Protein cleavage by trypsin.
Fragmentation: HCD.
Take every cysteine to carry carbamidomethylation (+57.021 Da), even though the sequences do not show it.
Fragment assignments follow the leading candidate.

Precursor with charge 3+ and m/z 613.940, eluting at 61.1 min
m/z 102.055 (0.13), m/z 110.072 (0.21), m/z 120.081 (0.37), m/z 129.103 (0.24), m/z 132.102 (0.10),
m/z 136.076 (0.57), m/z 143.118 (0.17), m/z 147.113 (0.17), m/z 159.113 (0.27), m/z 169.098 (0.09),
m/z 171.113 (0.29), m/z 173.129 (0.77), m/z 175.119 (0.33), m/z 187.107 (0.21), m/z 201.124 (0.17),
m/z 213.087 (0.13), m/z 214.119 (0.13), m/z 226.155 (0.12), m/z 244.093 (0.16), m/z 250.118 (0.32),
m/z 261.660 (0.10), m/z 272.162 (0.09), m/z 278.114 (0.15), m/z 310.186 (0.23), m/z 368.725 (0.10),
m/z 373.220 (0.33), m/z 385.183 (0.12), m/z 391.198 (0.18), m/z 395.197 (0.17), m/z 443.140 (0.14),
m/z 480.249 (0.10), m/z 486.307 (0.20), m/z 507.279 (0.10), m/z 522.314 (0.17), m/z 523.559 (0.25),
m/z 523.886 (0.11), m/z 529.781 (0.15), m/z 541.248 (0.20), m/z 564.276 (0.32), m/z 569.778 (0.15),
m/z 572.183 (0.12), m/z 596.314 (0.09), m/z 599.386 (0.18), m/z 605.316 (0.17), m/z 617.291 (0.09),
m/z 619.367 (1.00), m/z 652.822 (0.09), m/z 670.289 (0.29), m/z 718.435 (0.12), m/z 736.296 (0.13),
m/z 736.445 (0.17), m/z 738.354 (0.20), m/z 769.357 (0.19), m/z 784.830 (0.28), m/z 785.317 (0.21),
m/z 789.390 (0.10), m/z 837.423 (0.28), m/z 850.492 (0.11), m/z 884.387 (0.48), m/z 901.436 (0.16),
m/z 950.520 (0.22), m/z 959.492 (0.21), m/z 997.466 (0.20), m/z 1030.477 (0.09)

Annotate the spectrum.
175.119 y1, 541.248 y4, 670.289 y5, 769.357 y6, 385.183 y6²⁺, 884.387 y7, 997.466 y8, 736.296 y12²⁺, 784.830 y13²⁺, 171.113 b2, 272.162 b3, 143.118 a2, 443.140 internal-PDDD, 572.183 internal-PDDDE, 102.055 imm(E), 110.072 imm(H)

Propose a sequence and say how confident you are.
  LGTPDDDEIDVENHDR, probability 99%

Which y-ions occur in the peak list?
y1, y4, y5, y6, y7, y8, y12 and y13.

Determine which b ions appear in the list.
b2 and b3.

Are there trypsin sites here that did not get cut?
The peptide contains none.

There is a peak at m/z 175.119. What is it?
The signal at m/z 175.119 corresponds to y1, namely the last residue (R), charge 1+.